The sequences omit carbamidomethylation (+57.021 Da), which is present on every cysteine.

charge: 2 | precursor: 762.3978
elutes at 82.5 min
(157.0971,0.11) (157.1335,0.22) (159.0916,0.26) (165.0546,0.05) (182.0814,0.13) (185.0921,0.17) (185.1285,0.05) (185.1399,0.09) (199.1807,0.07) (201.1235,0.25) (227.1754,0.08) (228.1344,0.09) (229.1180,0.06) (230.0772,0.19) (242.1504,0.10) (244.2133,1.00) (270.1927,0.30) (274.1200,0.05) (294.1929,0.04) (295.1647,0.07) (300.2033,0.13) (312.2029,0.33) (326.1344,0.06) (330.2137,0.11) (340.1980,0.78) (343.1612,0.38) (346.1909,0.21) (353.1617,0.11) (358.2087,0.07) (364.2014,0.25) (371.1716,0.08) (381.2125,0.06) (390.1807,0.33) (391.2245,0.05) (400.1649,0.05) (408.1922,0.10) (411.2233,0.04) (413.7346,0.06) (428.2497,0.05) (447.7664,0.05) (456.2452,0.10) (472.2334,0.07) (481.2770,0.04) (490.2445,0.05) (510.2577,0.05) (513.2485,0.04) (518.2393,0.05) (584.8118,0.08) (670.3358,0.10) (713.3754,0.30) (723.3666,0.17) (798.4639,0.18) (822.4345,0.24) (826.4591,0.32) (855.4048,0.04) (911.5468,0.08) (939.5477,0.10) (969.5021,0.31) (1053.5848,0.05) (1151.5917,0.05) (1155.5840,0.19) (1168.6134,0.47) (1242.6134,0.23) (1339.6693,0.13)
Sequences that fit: {"AIPSWFVNVESFK": "very strong"}
Chemical formula: C74H106N16O19
Error: -0.6 ppm
Bond coverage: 8 of 12
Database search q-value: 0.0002
Protein match: isoleucine--tRNA ligase (EHI_177660, C4LY19)
Species: Entamoeba histolytica
Residues the ladder does not order: A1-I2, N8-V9, S11-K13
Fragment ions: y3 (381.21) | y4 (510.26) | y6 (723.37) | y7 (822.43) | y8 (969.50) | y9 (1155.58) | y10 (1242.61) | y11 (1339.67) | y11++ (670.34) | b2 (185.13) | a2 (157.13) | imm W (159.09)

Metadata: Origin (species): Entamoeba histolytica HM-1:IMSS. Conditions of this sample: strain: HM-1:IMSS; material: trophozoites; genotype: empty vector (pEhEx-HA mock); treatment: DSP crosslinking; medium: BIS medium; extract: anti-HA co-immunoprecipitation eluate. Enzyme used for proteolysis: trypsin. The instrument in this experiment was Orbitrap Fusion Lumos.